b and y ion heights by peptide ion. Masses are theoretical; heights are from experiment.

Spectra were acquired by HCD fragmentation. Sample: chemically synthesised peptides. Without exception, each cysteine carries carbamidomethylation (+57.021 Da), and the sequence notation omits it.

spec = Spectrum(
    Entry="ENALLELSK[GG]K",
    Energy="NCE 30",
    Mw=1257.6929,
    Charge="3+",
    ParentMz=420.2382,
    mz_values=[147.113, 244.093, 295.187, 315.130, 389.251, 416.250, 428.214, 476.283, 541.298, 589.367, 670.341, 718.409, 831.493, 944.578],
    intensity_values=[12, 13, 6, 43, 27, 7, 22, 98, 9, 100, 2, 62, 23, 3],
    ann=["y(1)", "b(2)", "y(4)^2", "b(3)", "y(2)", "y(6)^2", "b(4)", "y(3)", "b(5)", "y(4)", "b(6)", "y(5)", "y(6)", "y(7)"]
)

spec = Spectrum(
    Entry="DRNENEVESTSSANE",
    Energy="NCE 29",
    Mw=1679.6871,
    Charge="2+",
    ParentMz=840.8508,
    mz_values=[148.060, 262.103, 272.135, 333.140, 386.178, 420.173, 429.191, 493.712, 507.205, 515.221, 537.228, 587.752, 608.252, 629.264, 631.268, 674.784, 695.284, 758.306, 767.324, 824.327, 857.375, 923.395, 986.417, 1073.449, 1174.497, 1261.529, 1348.561, 1419.598],
    intensity_values=[11, 93, 5, 19, 3, 14, 9, 18, 15, 12, 11, 6, 9, 15, 3, 2, 11, 62, 2, 7, 86, 3, 100, 32, 33, 20, 12, 16],
    ann=["y(1)", "y(2)", "b(2)", "y(3)", "b(3)", "y(4)", "b(7)^2", "b(8)^2", "y(5)", "b(4)", "b(9)^2", "b(10)^2", "y(6)", "b(5)", "b(11)^2", "b(12)^2", "y(7)", "b(6)", "b(14)^2", "y(8)", "b(7)", "y(9)", "b(8)", "b(9)", "b(10)", "b(11)", "b(12)", "b(13)"]
)

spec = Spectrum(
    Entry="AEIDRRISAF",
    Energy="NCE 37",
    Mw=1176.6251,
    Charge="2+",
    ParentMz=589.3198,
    mz_values=[166.086, 201.087, 237.123, 314.171, 324.155, 371.204, 375.224, 427.746, 432.738, 471.262, 489.280, 506.780, 553.801, 593.341, 749.442],
    intensity_values=[37, 35, 13, 1, 1, 21, 100, 3, 4, 7, 34, 10, 4, 10, 3],
    ann=["y(1)", "b(2)", "y(2)", "b(3)", "y(3)", "b(6)^2", "y(6)^2", "b(7)^2", "y(7)^2", "b(8)^2", "y(8)^2", "b(9)^2", "y(9)^2", "y(5)", "y(6)"]
)

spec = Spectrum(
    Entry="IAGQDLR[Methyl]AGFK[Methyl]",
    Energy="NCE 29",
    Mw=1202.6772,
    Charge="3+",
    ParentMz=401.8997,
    mz_values=[161.128, 185.128, 308.197, 360.232, 365.218, 417.745, 436.255, 481.775, 510.285, 545.804, 719.456, 834.483],
    intensity_values=[8, 5, 1, 30, 2, 2, 4, 4, 63, 100, 3, 3],
    ann=["y(1)", "b(2)", "y(2)", "y(6)^2", "y(3)", "y(7)^2", "y(4)", "y(8)^2", "y(9)^2", "y(10)^2", "y(6)", "y(7)"]
)